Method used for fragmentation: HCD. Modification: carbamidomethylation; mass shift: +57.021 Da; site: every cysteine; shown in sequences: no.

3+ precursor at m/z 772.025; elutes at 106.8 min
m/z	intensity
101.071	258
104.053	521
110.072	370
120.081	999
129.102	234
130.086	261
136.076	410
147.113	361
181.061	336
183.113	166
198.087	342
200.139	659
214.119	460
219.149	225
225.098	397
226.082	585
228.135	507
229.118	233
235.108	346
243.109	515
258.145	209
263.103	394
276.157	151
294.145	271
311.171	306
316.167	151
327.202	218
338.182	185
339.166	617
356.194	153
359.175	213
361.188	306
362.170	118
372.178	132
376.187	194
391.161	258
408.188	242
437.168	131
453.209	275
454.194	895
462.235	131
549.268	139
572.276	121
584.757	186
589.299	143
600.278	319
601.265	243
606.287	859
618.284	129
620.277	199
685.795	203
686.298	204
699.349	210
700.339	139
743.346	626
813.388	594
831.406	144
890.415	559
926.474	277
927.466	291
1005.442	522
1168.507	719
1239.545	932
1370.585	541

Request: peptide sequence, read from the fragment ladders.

The neutral mass of the precursor (m/z 772.025, 3+) is 2313.053 Da.

We read the y series from the C-terminus, starting from water plus a proton (19.018):
y1 147.113: +128.095 = K
y2 276.157: +129.044 = E
y3 462.235: +186.078 = W
y4 549.268: +87.033 = S
y5 606.287: +57.019 = G
y6 743.346: +137.059 = H
y7 890.415: +147.069 = F
y8 1005.442: +115.027 = D
y9 1168.507: +163.065 = Y
y10 1239.545: +71.038 = A
y11 1370.585: +131.040 = M
Remainder from the last y ion to MH+: 943.48 = a gap of unknown composition

In the b series, reading runs from the N-terminus and begins at a proton (1.007):
b2 243.109: +242.102 = a gap (could be N + Q, in either order)
b3 356.194: +113.085 = L/I
b5 618.284: +262.090 = a gap (could be D + F, or M + M, in either order)
b7 831.406: +213.122 = a gap (could be G + R, or N + V, in either order)

From b 831.406, y 1370.585 and the neutral mass: 113.08 = L/I

The steps fix [242.102 Da]L[262.090 Da][213.122 Da]LMAYDFHGSWEK, where a mass stands for residues that they leave open. Leu and Ile weigh the same, so both are written L.

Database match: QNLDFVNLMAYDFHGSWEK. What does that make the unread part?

QN weighs 242.102, for the gap of 242.102.
DF weighs 262.095, for the gap of 262.090.
VN weighs 213.111, for the gap of 213.122.
Calculated mass 2313.052 Da; observed 2313.053 Da.

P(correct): 99%
Peak assignments: imm F at 120.081 | y10 at 1239.545 | b4-NH3 at 454.194 | y5 at 606.287 | y9 at 1168.507 | int. NL-CO at 200.139 | y6 at 743.346 | b3-NH3 at 339.166 | b7-H2O at 813.388 | b2-NH3 at 226.082 | y7 at 890.415 | y11 at 1370.585 | y8 at 1005.442 | imm M at 104.053 | b2 at 243.109 | int. NL at 228.135 | int. VN at 214.119 | imm Y at 136.076 | b2-H2O at 225.098 | int. DF at 263.103 | imm H at 110.072 | y1 at 147.113 | int. AY at 235.108 | b5-H2O at 600.278 | int. FVN at 361.188 | b8-NH3 at 927.466 | b8-H2O at 926.474 | b4-H2O at 453.209 | y1-NH3 at 130.086 | a1 at 101.071 | b5-NH3 at 601.265 | y1-H2O at 129.102 | int. LD at 229.118 | int. VNL at 327.202 | int. NLM at 359.175 | b6-H2O at 699.349 | y2-H2O at 258.145 | y11 2+ M+1 at 686.298 | y11 2+ at 685.795 | y10 2+ at 620.277 | int. LDF at 376.187 | y9 2+ at 584.757 | b3-H2O at 338.182 | b3 at 356.194 | y2 at 276.157 | int. LMA at 316.167 | b7 at 831.406 | y4 at 549.268 | y6 2+ at 372.178 | y3 at 462.235 | b5 at 618.284 | int. DFV at 362.170